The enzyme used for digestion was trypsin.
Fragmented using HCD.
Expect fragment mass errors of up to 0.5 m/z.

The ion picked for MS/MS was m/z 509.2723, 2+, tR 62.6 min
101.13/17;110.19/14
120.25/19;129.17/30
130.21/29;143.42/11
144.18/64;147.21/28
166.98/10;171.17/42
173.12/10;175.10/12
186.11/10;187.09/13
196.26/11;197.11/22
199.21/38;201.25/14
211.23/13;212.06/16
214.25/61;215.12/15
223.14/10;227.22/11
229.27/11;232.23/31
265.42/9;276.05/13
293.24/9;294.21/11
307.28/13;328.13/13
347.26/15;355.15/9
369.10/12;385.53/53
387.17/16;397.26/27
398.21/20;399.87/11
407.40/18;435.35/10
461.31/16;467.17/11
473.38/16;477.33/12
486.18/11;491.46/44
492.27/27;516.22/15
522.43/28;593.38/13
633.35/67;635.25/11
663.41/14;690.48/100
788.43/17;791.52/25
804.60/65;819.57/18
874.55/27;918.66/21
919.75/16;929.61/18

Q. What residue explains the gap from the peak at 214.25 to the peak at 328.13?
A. Observed 113.88, residue mass 114.04, matched to asparagine (N).

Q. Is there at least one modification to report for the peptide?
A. No, nothing to report.

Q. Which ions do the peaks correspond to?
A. [(147.21, "y_1+ +K"), (294.21, "y_2+ +F"), (407.40, "y_3+ +L"), (522.43, "y_4+ +D"), (690.48, "y_6+ +PA"), (804.60, "y_7+ +N"), (918.66, "y_8+ +N"), (214.25, "b_2+ +VN"), (328.13, "b_3+ +N"), (129.17, "y_1-H2O+"), (196.26, "b_2-H2O+"), (593.38, "y_5+ or b_6-H2O+"), (120.25, "imm. F"), (919.75, "y_8+ 13C")]

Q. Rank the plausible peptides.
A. VNNPADLFK (high)

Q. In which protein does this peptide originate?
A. Small ribosomal subunit protein bS1 (DR_1983, Q9RSY6), residues 507 to 515.

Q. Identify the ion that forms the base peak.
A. The peak at m/z 690.48 belongs to y_6+, i.e. the last 6 residues (PADLFK), charge 1+.

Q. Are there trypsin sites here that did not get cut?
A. No, none.